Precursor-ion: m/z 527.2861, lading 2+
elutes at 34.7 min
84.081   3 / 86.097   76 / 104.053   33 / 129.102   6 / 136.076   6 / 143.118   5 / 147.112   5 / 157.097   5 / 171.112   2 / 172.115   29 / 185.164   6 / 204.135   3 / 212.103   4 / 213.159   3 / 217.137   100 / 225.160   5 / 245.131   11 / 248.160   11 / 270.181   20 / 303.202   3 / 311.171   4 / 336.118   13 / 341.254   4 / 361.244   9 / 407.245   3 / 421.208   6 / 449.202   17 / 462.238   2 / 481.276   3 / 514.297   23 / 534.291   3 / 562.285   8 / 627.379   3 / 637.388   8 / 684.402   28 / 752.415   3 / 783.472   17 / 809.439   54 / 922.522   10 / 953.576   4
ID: MIGDYLITK
ID confidence: 99%
Modifications: none; Calculated mass: 1052.5576 Da; Share of listed intensity explained: 67%; Backbone bonds with an ion: 7 of 8; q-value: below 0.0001; From protein: Succinate--CoA ligase [ADP-forming] subunit beta, mitochondrial (NEZAVI_LOCUS10557, A0A9P0HGM9); Protein positions: 122-130; Order taken from the database: Y5-L6
Fragment matches: y_1 +K 147.112; y_2 +T 248.160; y_3 +I 361.244; y_5 +YL 637.388; y_6 +D 752.415; y_7 +G 809.439; y_8 +I 922.522; b_2 +MI 245.131; y_1-H2O 129.102; a_2 217.137; int. IG-CO 143.118; int. IG 171.112; int. GDY 336.118; int. IGDY 449.202; immonium K-NH3 84.081; immonium L/I 86.097; immonium M 104.053; immonium Y 136.076
Likely co-fragmented peptide: VGIVGLPNVGK, charge 2, m/z 526.83; its peaks: b_2 157.097; y_2 204.135; b_3 270.181; y_3 303.202; y_5 514.297; y_6 627.379; y_7 684.402; y_8 783.472; y_10 953.576

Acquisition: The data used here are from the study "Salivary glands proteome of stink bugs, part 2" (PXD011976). The biological material was derived from Nezara viridula. The sample: material: salivary glands; sex and stage: mature female; extract: soluble protein extract, trypsin digest. Proteins were subjected to digestion with trypsin. The mass spectrometer used for acquisition was Q Exactive Plus.